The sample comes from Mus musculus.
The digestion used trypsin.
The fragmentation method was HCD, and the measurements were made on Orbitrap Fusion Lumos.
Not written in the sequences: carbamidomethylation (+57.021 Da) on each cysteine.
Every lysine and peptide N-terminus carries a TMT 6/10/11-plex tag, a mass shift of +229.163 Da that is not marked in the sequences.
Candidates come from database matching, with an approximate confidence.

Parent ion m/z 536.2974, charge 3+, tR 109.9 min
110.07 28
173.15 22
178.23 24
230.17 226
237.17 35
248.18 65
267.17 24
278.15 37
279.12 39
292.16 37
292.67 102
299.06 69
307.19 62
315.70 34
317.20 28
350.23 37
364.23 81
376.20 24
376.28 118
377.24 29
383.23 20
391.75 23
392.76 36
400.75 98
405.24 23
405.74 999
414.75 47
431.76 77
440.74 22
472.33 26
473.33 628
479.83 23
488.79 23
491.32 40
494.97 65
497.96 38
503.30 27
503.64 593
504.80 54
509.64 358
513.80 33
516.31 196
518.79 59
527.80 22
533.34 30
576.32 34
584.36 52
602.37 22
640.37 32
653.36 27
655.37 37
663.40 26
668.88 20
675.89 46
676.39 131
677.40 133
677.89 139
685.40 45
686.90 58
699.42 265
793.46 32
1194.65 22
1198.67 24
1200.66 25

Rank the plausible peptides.
1. FRPPT[Phospho]PEPK | 0.99

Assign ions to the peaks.
| m/z | ion |
|---|---|
| 230.17 | cleaved tag |
| 237.17 | y2++ |
| 267.17 | b2++ |
| 307.19 | b3-NH3++ |
| 315.70 | b3++ |
| 364.23 | b4++ |
| 376.28 | y1 |
| 377.24 | b1 |
| 405.74 | b5-H3PO4++ |
| 473.33 | y2 |
| 488.79 | y7-H3PO4++ |
| 503.64 | precursor-H3PO4+++ |
| 516.31 | b2-NH3 |
| 518.79 | b7-H3PO4++ |
| 533.34 | b2 |
| 584.36 | y3-H2O |
| 602.37 | y3 |
| 699.42 | y4 |

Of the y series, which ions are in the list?
y1, y2, y3 and y4.

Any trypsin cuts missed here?
No site was missed.

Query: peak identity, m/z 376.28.
Identity of m/z 376.28: y1 - the last residue (K), charge 1+.